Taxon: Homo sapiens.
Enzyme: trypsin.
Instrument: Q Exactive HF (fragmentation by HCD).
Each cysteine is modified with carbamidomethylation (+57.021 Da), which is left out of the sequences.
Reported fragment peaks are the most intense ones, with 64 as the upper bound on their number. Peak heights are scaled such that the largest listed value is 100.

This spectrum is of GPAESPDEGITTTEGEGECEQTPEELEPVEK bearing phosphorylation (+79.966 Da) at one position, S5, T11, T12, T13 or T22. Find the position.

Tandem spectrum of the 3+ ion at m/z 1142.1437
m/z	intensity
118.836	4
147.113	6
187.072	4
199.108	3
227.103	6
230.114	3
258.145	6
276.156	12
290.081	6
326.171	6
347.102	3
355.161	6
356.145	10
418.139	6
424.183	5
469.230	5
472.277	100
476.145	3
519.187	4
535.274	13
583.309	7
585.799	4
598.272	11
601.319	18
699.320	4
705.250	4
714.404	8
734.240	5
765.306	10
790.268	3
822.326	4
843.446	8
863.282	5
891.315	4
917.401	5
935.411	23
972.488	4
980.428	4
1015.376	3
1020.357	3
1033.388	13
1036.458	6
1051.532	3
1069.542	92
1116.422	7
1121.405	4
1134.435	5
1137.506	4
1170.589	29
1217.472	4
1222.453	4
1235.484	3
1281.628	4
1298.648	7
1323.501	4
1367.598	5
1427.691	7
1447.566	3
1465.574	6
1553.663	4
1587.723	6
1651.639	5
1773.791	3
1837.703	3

Site: S5. Peptide: GPAES(+79.97)PDEGITTTEGEGECEQTPEELEPVEK. The evidence from b7 at 734.240, b8 at 863.282 and b10 at 1033.388 fits S5 and not T11. Ion evidence (b7 at 734.240, b8 at 863.282 and b10 at 1033.388) fits S5, not T12. The site that agrees with b7 at 734.240, b8 at 863.282 and b10 at 1033.388 is S5 and not T13.

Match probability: 99%
Annotation:
mz,ion
147.113,y1
187.072,int(EG)
199.108,int(TP)
227.103,int(PE)
230.114,int(QT)
258.145,y2-H2O
276.156,y2
290.081,int(EC)
326.171,int(EPV)
347.102,int(GEC)
355.161,b4
356.145,int(PEE)
418.139,int(CEQ)
424.183,b5-H3PO4
469.230,int(PEEL)
472.277,y4
476.145,int(EGEC)
519.187,int(CEQT)
535.274,y9++
583.309,y5-H2O
585.799,y10++
598.272,int(PEELE)
601.319,y5
714.404,y6
734.240,b7
765.306,b8-H3PO4
822.326,b9-H3PO4
843.446,y7
863.282,b8
935.411,b10-H3PO4
972.488,y8
980.428,y17++
1015.376,b10-H2O
1033.388,b10
1036.458,b11-H3PO4
1051.532,y9-H2O
1069.542,y9
1116.422,b11-H2O
1134.435,b11
1137.506,b12-H3PO4
1170.589,y10
1217.472,b12-H2O
1235.484,b12
1281.628,y11-NH3
1298.648,y11
1367.598,b14-H3PO4
1427.691,y12
1447.566,b14-H2O
1465.574,b14
1553.663,b16-H3PO4
1587.723,y13
1651.639,b16
1773.791,y15
1837.703,b18